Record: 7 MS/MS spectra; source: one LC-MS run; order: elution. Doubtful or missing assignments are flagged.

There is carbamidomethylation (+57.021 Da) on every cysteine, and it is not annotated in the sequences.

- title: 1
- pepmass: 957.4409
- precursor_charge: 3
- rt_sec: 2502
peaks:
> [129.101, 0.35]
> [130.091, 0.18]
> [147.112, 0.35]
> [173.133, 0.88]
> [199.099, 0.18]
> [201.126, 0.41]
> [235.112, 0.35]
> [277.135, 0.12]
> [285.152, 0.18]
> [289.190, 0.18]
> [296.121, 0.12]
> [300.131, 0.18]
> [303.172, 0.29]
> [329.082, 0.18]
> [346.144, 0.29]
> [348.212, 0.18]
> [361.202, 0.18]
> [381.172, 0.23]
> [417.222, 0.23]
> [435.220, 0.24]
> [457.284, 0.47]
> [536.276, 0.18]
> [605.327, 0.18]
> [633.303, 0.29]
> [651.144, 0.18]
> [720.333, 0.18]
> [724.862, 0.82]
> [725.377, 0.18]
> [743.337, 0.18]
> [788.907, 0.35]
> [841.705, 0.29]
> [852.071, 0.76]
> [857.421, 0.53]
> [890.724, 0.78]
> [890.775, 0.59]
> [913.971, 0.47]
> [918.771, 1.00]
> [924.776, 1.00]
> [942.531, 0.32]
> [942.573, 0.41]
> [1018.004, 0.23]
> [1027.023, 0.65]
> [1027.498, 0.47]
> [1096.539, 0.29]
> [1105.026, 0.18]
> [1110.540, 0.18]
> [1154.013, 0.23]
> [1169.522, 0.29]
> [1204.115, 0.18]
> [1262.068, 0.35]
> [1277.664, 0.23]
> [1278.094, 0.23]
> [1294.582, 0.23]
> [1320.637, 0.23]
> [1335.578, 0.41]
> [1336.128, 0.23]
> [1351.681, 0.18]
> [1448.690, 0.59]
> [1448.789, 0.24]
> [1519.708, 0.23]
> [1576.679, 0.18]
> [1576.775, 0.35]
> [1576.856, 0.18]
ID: TVFSESS[Phospho]PELHGAPMYDSERIPAAAK
Confidence: 80%
Next best: TVFSES[Phospho]SPELHGAPMYDSERIPAAAK, 20%
Localization is not certain.
Identified fragments, taking the likeliest candidate: [(129.101, "y1-18"), (147.112, "y1"), (201.126, "b2"), (289.190, "y3"), (435.220, "b4"), (457.284, "y5"), (720.333, "b7-98"), (724.862, "y13^2"), (788.907, "y15^2"), (857.421, "y16^2"), (913.971, "y17^2"), (924.776, "p-98^3"), (942.531, "y9"), (1018.004, "y19-18^2"), (1027.023, "y19^2"), (1105.026, "y21-98^2"), (1154.013, "y21^2"), (1262.068, "y23^2"), (1278.094, "b24-98^2"), (1335.578, "y24^2"), (1336.128, "y25-98^2"), (1351.681, "y12"), (1576.775, "y15")]

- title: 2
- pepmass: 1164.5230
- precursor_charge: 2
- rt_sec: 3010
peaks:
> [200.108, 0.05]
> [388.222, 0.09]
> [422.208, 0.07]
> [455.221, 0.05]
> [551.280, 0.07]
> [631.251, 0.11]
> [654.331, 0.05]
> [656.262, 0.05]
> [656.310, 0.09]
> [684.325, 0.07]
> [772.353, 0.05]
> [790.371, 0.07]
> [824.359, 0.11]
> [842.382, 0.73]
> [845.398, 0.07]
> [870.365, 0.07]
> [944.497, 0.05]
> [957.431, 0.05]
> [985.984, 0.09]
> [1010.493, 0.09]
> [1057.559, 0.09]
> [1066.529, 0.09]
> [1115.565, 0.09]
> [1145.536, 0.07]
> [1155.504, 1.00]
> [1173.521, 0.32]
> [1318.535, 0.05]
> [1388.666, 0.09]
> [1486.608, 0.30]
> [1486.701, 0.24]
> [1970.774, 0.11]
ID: AQASPSGGWPAYPTS[Phospho]PAAYGSPK
Confidence: 40%
Next best: AQASPSGGWPAYPTSPAAYGS[Phospho]PK, 30%; AQASPSGGWPAYPTSPAAY[Phospho]GSPK, 10%; AQASPSGGWPAYPT[Phospho]SPAAYGSPK, 5%
Localization is not certain.
Identified fragments, taking the likeliest candidate: [(388.222, "y4"), (455.221, "b5"), (551.280, "y5"), (656.310, "b8"), (824.359, "b9-18"), (842.382, "b9"), (1145.536, "a12"), (1155.504, "y11"), (1173.521, "b12"), (1388.666, "y14-98")]

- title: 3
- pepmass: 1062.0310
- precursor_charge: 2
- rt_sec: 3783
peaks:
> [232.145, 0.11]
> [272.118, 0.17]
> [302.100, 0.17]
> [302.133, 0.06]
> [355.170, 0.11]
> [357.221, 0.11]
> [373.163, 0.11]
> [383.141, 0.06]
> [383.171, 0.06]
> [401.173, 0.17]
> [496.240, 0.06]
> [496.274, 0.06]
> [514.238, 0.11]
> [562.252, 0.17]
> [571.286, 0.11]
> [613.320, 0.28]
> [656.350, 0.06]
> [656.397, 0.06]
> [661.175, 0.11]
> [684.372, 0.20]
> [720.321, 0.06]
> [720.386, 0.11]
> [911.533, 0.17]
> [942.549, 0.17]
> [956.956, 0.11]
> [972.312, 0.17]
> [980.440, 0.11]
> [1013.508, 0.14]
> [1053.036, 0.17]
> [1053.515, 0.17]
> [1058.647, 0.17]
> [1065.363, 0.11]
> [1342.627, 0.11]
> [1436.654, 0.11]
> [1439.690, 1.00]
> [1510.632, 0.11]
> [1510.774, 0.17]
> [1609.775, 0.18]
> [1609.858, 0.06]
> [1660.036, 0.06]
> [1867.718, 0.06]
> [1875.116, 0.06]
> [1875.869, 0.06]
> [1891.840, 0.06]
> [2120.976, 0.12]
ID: EGDVIVAPAGSIMHLANTDGR
Confidence: 90%
Molecular formula: C89H147N27O31S | Monoisotopic mass: 2122.0477 Da | Precursor error: -0.1 ppm | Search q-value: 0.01
Identified fragments: [(302.100, "b3"), (401.173, "b4"), (496.240, "b5-18"), (562.252, "y5"), (613.320, "b6"), (1053.036, "p-18^2"), (1053.515, "p-17^2"), (1342.627, "y13"), (1439.690, "y14")]

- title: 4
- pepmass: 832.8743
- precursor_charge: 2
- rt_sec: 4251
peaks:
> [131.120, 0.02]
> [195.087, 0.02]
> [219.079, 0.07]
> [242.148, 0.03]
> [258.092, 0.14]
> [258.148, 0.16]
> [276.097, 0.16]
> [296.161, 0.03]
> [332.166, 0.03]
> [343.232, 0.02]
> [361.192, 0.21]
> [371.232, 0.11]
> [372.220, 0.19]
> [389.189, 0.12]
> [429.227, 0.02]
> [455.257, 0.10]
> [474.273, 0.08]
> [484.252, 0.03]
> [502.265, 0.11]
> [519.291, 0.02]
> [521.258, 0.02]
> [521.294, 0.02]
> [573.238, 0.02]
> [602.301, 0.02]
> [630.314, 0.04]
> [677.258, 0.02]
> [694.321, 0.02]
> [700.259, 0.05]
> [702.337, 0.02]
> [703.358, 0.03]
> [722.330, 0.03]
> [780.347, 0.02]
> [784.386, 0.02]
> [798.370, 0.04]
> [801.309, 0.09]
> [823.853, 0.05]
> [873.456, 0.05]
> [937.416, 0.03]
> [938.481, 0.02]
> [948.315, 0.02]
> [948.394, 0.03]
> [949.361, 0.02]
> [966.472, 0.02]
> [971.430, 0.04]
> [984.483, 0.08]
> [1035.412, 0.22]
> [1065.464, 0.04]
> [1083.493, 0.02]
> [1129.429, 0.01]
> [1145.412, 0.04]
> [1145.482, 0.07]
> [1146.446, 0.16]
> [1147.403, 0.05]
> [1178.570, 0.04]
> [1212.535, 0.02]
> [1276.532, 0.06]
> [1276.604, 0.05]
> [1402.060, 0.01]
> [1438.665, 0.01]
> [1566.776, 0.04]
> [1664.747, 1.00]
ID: MSGLLQSFTM[Oxidation]T[Phospho]PQK
Confidence: 98%
Molecular formula: C68H114N17O25PS2 | Monoisotopic mass: 1663.7351 Da | Precursor error: -0.6 ppm
Identified fragments: [(219.079, "b2"), (242.148, "int LQ"), (258.092, "b3-18"), (258.148, "y2-17"), (276.097, "b3"), (372.220, "y3"), (389.189, "b4"), (455.257, "y4-98"), (474.273, "a5"), (484.252, "b5-18"), (502.265, "b5"), (573.238, "y9-18^2"), (602.301, "y5-98"), (630.314, "b6"), (700.259, "y5"), (703.358, "y6-98"), (801.309, "y6"), (823.853, "p-18^2"), (948.394, "y7"), (1035.412, "y8"), (1145.482, "y9-18"), (1146.446, "y9-17"), (1178.570, "y10-98"), (1276.532, "y10")]

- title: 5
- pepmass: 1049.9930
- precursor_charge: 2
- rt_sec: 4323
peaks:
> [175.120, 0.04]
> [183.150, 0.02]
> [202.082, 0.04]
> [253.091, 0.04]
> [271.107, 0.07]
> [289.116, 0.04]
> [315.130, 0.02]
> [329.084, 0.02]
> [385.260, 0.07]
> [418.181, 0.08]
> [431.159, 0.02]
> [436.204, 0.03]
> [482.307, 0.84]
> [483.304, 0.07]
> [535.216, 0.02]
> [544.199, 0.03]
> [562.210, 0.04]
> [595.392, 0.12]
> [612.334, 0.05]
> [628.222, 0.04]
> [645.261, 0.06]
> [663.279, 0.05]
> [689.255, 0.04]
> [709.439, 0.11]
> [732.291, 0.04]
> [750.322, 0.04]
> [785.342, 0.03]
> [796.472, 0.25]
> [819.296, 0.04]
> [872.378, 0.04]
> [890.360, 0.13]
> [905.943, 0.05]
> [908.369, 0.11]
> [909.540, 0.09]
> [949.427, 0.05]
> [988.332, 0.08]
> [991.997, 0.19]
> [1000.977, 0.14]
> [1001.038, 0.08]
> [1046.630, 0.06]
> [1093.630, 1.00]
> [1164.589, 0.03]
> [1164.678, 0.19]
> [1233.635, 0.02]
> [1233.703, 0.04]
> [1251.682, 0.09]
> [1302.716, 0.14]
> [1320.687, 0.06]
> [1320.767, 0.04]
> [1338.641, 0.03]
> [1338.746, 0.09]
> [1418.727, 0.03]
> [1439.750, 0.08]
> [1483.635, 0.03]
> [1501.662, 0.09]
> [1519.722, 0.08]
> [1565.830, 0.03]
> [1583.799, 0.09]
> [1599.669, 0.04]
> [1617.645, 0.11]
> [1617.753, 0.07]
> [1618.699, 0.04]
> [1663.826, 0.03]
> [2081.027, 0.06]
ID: NSSFGS[Phospho]TSSAPSLSNLPPIR
Confidence: 55%
Next best: NSSFGST[Phospho]SSAPSLSNLPPIR, 30%; NSSFGSTSS[Phospho]APSLSNLPPIR, 5%
Localization is not certain.
Identified fragments, taking the likeliest candidate: [(175.120, "y1"), (202.082, "b2"), (271.107, "b3-18"), (289.116, "b3"), (385.260, "y3"), (482.307, "y4"), (595.392, "y5"), (612.334, "int PSLSNL"), (663.279, "b7-98"), (709.439, "y6"), (796.472, "y7"), (905.943, "y17^2"), (908.369, "b10-98"), (909.540, "y8"), (988.332, "b10-18"), (1093.630, "y10"), (1164.678, "y11"), (1233.703, "y12-18"), (1251.682, "y12"), (1338.746, "y13"), (1519.722, "b16-98"), (1565.830, "y16-98"), (1599.669, "b16-18"), (1663.826, "y16")]

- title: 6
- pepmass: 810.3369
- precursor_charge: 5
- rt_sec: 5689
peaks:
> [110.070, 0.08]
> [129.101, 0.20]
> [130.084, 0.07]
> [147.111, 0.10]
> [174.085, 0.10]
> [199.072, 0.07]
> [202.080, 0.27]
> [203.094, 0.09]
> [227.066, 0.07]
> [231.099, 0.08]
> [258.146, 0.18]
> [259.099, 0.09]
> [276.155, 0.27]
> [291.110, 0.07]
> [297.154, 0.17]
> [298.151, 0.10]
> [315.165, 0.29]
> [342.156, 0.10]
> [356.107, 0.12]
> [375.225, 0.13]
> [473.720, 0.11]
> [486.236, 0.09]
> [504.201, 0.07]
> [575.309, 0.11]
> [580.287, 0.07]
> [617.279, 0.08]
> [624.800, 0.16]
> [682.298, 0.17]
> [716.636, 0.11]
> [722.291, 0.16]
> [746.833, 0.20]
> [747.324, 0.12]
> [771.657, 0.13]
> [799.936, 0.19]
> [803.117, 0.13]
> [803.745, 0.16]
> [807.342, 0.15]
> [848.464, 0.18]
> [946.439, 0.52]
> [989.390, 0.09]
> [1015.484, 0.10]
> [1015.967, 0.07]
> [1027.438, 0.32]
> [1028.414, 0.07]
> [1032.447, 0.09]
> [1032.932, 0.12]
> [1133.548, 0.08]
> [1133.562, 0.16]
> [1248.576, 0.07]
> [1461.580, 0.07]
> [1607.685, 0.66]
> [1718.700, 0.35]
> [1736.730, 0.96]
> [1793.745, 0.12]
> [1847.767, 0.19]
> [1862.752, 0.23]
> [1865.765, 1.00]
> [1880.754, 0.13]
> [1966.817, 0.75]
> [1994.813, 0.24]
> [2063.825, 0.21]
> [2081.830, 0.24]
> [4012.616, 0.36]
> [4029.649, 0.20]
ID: NSIAGHGHDHDHGQDTGGSNSTEEDEDDAAMREAEVEK
Confidence: 90%
Molecular formula: C158H239N53O71S | Monoisotopic mass: 4046.6441 Da | Precursor error: +1.0 ppm | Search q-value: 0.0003
Identified fragments: [(110.070, "imm(H)"), (129.101, "y1-18"), (130.084, "y1-17"), (147.111, "y1"), (174.085, "a2"), (202.080, "b2"), (231.099, "int TE"), (258.146, "y2-18"), (276.155, "y2"), (297.154, "b3-18"), (315.165, "b3"), (375.225, "y3"), (575.309, "y5"), (580.287, "b6"), (624.800, "y11^2"), (682.298, "y12^2"), (746.833, "y13^2"), (989.390, "b20-17^2"), (1027.438, "y18^2"), (1133.562, "y10"), (1248.576, "y11"), (1607.685, "y14"), (1718.700, "b17-18"), (1736.730, "b17"), (1793.745, "b18"), (1847.767, "y16-18"), (1862.752, "b19-18"), (1865.765, "y16"), (1880.754, "b19"), (1966.817, "y17"), (1994.813, "b20"), (2063.825, "b21-18"), (2081.830, "b21")]

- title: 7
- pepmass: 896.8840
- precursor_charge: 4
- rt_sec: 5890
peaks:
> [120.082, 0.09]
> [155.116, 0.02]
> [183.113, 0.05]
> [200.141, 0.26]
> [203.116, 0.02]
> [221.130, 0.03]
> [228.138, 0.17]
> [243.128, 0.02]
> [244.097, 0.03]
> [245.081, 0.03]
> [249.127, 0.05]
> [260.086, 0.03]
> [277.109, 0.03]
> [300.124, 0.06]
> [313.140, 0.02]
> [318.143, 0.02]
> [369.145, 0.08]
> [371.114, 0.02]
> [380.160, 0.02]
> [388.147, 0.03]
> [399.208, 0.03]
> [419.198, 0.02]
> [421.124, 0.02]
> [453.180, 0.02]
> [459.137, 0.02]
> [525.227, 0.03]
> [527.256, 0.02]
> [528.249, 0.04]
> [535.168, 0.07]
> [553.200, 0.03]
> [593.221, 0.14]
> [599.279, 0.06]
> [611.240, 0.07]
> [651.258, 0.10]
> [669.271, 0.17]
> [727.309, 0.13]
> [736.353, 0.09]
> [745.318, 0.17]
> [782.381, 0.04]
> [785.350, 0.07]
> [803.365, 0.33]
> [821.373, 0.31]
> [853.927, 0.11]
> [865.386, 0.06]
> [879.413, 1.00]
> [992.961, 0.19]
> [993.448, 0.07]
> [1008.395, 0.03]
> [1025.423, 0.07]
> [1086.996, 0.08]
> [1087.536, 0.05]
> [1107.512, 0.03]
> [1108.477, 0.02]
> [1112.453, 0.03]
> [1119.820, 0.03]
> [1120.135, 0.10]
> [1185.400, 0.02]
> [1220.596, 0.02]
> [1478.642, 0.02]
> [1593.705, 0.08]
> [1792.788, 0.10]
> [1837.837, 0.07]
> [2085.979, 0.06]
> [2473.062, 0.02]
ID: NLPSDS[Phospho]PSFSGDQSTFMLDEELELEHAEHSR
Confidence: 60%
Next best: NLPS[Phospho]DSPSFSGDQSTFMLDEELELEHAEHSR, 15%; NLPSDSPS[Phospho]FSGDQSTFMLDEELELEHAEHSR, 10%; NLPSDSPSFS[Phospho]GDQSTFMLDEELELEHAEHSR, 10%
Localization is not certain.
Identified fragments, taking the likeliest candidate: [(120.082, "imm(F)"), (200.141, "a2"), (228.138, "b2"), (260.086, "int SGD"), (388.147, "int SGDQ"), (399.208, "y3"), (527.256, "b5"), (528.249, "y4"), (599.279, "y5"), (736.353, "y6"), (865.386, "y7"), (992.961, "y16^2"), (1086.996, "y18^2"), (1107.512, "y9"), (1108.477, "b29^3"), (1119.820, "y29^3"), (1220.596, "y10"), (1593.705, "y13"), (1837.837, "y15"), (2085.979, "y17"), (2473.062, "y21")]

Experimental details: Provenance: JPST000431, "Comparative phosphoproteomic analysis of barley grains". Recorded for this sample: organism: Hordeum vulgare; material: seed embryo; extract: phosphopeptide enrichment (HAMMOC). For digestion, trypsin was used. The instrument was TripleTOF 5600.